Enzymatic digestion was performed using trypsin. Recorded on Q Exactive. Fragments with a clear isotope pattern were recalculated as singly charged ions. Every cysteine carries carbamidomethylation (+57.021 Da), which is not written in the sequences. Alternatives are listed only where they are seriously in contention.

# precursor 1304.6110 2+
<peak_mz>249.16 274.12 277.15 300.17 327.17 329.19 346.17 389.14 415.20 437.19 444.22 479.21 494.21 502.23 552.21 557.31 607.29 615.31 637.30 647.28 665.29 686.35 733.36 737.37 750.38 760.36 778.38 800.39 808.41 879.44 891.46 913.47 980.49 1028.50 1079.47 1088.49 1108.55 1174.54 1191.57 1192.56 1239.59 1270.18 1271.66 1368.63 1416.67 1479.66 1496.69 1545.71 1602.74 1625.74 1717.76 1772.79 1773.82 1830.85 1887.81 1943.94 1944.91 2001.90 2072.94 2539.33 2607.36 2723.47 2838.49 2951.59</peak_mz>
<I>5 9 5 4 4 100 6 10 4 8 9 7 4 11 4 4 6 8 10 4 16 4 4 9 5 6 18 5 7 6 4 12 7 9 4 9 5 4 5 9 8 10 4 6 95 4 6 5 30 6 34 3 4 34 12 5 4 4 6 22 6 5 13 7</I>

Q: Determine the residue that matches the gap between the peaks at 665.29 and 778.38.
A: Delta = 113.09; match: leucine or isoleucine (L/I) (residue mass 113.08).

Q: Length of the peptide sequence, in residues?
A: Peptide length = 22 residues.

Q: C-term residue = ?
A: It is arginine (R).

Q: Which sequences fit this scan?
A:
- YLSDWIIDGEPQYDLNELDPGR, 0.99

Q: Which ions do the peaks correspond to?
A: 249.16 = a2 | 277.15 = b2 | 300.17 = internal-WI | 329.19 = y3 | 346.17 = b3-18 | 389.14 = internal-SDW | 415.20 = internal-DWI | 444.22 = y4 | 479.21 = b4 | 502.23 = internal-LSDW | 637.30 = a5 | 647.28 = b5-18 | 665.29 = b5 | 686.35 = y6 | 750.38 = a6 | 760.36 = b6-18 | 778.38 = b6 | 800.39 = y7 | 891.46 = b7 | 913.47 = y8 | 1028.50 = y9 | 1174.54 = b10-18 | 1191.57 = y10 | 1192.56 = b10 | 1416.67 = y12 | 1545.71 = y13 | 1602.74 = y14 | 1717.76 = y15 | 1830.85 = y16 | 1943.94 = y17

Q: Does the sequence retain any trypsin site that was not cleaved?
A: None.

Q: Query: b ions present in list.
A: b2, b4, b5, b6, b7 and b10.

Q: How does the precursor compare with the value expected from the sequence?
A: Calculation gives m/z 1304.6137, hence an error of -2.1 ppm.